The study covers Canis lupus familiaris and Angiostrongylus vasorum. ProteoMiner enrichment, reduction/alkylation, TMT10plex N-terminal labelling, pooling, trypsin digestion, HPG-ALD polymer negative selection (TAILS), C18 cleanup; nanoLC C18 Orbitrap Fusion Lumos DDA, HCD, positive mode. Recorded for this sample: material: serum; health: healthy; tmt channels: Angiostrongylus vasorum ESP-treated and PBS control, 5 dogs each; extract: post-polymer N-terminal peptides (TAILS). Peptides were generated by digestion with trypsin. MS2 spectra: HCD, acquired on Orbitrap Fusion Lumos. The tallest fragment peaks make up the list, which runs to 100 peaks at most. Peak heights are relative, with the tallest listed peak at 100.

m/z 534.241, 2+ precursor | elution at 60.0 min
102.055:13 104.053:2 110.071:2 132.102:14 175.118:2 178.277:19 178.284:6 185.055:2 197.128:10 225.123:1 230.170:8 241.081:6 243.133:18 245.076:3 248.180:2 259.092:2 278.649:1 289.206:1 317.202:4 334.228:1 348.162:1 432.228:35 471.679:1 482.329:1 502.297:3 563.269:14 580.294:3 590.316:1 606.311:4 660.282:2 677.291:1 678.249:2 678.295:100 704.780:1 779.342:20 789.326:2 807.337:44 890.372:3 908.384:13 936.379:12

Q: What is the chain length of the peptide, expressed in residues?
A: The peptide is 7 residues long.

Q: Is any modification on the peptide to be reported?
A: Yes, it carries a TMT 6/10/11-plex tag on the N-terminus.

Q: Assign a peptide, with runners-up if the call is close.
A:
* [+229.1629]-SDMDEEL 0.99

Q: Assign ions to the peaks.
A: y1 (132.102), b1 (317.202), b2 (432.228), b3 (563.269), b4 (678.295), b5 (807.337), b6 (936.379), y2-H2O (243.133), b4-H2O (660.282), b5-H2O (789.326), a1 (289.206), a5 (779.342), a6 (908.384), internal EE-H2O (241.081), internal DE (245.076), internal EE (259.092), imm(E) (102.055), imm(M) (104.053), whole tag (230.170)

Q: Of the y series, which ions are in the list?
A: y1.

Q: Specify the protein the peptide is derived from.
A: Complement C3 (C3, A0A8C0NYP3, Canis lupus), residues 799 to 805 (other genes whose proteins hold it: 3).

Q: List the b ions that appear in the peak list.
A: b1, b2, b3, b4, b5 and b6.

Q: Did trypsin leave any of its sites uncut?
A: No site was missed.